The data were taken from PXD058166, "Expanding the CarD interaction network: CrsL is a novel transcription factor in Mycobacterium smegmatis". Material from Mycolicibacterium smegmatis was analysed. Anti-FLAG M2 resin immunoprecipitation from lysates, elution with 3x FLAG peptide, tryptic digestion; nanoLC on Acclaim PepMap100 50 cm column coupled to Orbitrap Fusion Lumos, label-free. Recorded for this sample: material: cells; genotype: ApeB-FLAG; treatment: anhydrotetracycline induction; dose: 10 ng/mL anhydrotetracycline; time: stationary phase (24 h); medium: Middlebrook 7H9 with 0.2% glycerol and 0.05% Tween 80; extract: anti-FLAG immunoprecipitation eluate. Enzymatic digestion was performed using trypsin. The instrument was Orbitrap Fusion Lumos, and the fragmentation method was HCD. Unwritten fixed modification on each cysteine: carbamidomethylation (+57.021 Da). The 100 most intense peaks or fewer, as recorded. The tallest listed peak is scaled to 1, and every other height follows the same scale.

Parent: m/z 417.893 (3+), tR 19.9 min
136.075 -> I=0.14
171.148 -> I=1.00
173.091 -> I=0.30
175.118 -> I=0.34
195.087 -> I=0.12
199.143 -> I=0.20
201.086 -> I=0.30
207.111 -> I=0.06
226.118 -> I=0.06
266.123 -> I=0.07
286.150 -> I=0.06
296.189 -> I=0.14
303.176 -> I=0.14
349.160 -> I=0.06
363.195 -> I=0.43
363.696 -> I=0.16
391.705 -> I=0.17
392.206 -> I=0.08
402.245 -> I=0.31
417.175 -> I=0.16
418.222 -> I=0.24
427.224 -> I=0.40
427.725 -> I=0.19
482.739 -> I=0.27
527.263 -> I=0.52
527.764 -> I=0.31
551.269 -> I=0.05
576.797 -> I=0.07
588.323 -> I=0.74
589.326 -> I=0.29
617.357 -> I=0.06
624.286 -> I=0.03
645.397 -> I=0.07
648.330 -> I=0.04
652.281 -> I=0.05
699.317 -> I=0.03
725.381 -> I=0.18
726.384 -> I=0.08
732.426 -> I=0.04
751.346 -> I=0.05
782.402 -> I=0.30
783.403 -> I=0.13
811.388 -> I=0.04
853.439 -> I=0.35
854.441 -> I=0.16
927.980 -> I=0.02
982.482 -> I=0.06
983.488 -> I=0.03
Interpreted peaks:
ion	m/z
y1	175.12
y2	303.18
y3	402.25
y4	588.32
y5	725.38
y5++	363.20
y6	782.40
y6++	391.71
y7	853.44
y7++	427.22
y8	982.48
y9++	527.26
y10++	576.80
b2	199.14
y2-NH3	286.15
y8-H2O++	482.74
a2	171.15
int. AE-CO	173.09
int. GH	195.09
int. AE	201.09
int. AGH	266.12
int. HWVQ	551.27
y5++ M+1	363.70
y6++ M+1	392.21
y7++ M+1	427.73
y9++ M+1	527.76
y4 M+1	589.33
y5 M+1	726.38
y6 M+1	783.40
y7 M+1	854.44
y8 M+1	983.49
Best candidate: VVAEAGHWVQR
Estimated confidence: 0.99
Mods: none; Calculated mass: 1250.6520 Da; Explained intensity: 86%; Bonds covered: 10 of 10; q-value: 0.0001; Species: Mycolicibacterium smegmatis; Precursor neutral mass: 1250.657 Da